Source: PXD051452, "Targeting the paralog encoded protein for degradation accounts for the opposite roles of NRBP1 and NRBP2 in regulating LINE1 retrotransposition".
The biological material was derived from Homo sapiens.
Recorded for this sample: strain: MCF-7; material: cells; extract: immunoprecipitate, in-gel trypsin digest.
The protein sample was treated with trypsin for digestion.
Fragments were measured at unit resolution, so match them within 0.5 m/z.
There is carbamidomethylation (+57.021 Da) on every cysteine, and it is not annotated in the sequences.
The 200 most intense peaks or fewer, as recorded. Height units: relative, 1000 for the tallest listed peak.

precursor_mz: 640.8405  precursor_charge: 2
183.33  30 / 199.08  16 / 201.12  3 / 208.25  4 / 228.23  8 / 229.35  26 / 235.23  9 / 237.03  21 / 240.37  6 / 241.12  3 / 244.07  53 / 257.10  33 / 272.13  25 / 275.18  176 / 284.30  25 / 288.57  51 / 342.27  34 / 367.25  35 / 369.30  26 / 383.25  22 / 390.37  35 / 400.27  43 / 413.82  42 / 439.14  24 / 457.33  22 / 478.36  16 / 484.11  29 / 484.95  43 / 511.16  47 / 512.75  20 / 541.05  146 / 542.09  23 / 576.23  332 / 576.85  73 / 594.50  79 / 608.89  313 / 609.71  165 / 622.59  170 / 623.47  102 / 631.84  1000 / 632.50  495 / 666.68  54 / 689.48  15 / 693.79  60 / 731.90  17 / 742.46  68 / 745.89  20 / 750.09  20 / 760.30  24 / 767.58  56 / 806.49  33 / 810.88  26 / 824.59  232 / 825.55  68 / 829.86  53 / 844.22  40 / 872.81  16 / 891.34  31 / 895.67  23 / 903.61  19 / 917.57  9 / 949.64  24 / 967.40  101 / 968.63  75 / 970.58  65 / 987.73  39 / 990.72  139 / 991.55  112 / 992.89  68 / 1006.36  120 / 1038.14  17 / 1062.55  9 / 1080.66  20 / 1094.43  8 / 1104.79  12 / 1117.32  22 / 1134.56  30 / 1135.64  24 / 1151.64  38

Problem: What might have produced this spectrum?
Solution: EAIE[+14.0157]GTYIDKK, probability 90%

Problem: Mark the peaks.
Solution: {"275.18": "y2+", "390.37": "y3+", "439.14": "b4-H2O+", "457.33": "b4+", "541.05": "y9++", "576.23": "y10++", "631.84": "precursor-H2O++", "760.30": "b7-H2O+", "767.58": "y6+", "806.49": "y7-H2O+", "824.59": "y7+", "825.55": "y7+ isotope", "949.64": "y8-H2O+", "967.40": "y8+", "1006.36": "b9+", "1151.64": "y10+"}